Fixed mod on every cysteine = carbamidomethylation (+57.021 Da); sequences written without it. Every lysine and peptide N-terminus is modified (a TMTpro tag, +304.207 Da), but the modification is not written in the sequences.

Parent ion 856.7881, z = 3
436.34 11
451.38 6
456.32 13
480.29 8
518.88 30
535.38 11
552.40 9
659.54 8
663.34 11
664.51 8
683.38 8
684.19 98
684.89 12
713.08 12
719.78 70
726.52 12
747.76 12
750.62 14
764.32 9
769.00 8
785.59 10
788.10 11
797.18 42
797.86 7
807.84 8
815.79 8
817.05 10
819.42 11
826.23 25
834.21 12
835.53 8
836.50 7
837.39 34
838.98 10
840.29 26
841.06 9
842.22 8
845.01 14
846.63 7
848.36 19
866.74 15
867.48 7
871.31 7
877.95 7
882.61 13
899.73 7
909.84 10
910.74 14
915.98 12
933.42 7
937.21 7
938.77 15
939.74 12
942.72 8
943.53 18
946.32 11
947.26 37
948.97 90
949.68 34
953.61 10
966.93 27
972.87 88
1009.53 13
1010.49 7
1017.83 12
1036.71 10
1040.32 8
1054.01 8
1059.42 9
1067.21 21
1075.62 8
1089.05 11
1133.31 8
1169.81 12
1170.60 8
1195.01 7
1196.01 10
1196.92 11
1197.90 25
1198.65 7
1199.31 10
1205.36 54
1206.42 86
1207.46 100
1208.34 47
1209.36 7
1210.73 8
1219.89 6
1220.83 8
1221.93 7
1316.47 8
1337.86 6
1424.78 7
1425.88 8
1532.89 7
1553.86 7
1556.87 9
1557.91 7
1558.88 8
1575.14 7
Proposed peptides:
- MVQSSPPISGEDNKWER	fairly high, 90%
Modified residues: only the fixed ones | Precursor error: +4.9 ppm | Backbone bonds with an ion: 11 of 16 | Protein: Girdin (CCDC88A, Q3V6T2) | Location: 1016-1032 | Protein's organism: Homo sapiens | Measured neutral mass: 2567.342 Da
Fragment assignments: 436.34 (b1+); 518.88 (y5++); 535.38 (b2+); 663.34 (b3+); 713.08 (y9++); 819.42 (b5-H2O+); 837.39 (b5+); 866.74 (y12++); 909.84 (y13++); 953.61 (y14++); 1017.83 (y15++); 1036.71 (y5+); 1040.32 (b14++); 1067.21 (y16++); 1133.31 (b15++); 1197.90 (b16++); 1337.86 (y8+); 1424.78 (y9+); 1532.89 (b12+)

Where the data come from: Source organism: Homo sapiens. Experimental condition: strain: HEK293A; material: cells; extract: streptavidin pulldown of biotinylated proteins; multiplexed conditions: Galphaq(Q209L)-TurboID, Galphaq(wild type)-TurboID, TurboID-CaaX control. Cleavage enzyme: trypsin. Precursors were fragmented using CID; instrument: Orbitrap Fusion. The fragment scans are low resolution (about ±0.5 m/z).